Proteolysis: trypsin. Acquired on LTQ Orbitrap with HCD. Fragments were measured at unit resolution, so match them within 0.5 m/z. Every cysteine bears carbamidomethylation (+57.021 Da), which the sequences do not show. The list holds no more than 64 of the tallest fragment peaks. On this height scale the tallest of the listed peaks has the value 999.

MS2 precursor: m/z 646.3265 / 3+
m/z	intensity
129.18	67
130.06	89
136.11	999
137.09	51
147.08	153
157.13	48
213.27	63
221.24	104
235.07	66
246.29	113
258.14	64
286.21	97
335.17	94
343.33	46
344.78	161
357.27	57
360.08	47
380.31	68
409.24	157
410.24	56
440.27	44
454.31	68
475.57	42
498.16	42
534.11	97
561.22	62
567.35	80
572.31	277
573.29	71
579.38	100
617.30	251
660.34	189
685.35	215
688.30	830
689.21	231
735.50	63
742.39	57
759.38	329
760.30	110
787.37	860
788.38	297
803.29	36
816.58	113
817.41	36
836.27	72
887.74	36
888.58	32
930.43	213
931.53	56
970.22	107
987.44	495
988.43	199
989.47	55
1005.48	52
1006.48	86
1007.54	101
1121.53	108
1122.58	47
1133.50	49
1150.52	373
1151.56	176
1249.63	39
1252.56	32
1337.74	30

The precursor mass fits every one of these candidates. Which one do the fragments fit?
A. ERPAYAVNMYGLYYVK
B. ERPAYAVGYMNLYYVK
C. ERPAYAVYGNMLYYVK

Choice C, ERPAYAVYGNMLYYVK. Compare the matched b and y ions: 16 for A, 18 for B and 23 for C.

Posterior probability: 95%
Fragment ions: 147.08: y1 +K, 246.29: y2 +V, 409.24: y3 +Y, 572.31: y4 +Y, 685.35: y5 +L, 343.33: y5++, 816.58: y6 +M, 930.43: y7 +N, 987.44: y8 +G, 1150.52: y9 +Y, 1249.63: y10 +V, 742.39: y12++ +YA, 286.21: b2 +ER, 454.31: b4 +PA, 617.30: b5 +Y, 688.30: b6 +A, 344.78: b6++, 787.37: b7 +V, 1007.54: b9 +YG, 1121.53: b10 +N, 561.22: b10++, 1252.56: b11 +M, 129.18: y1-H2O, 130.06: y1-NH3, 1133.50: y9-NH3, 258.14: a2, 660.34: a6, 759.38: a7, 136.11: immonium Y, 410.24: y3 isotope, 573.29: y4 isotope, 689.21: b6 isotope, 788.38: b7 isotope, 817.41: y6 isotope, 931.53: y7 isotope, 988.43: y8 isotope, 1122.58: b10 isotope, 1151.56: y9 isotope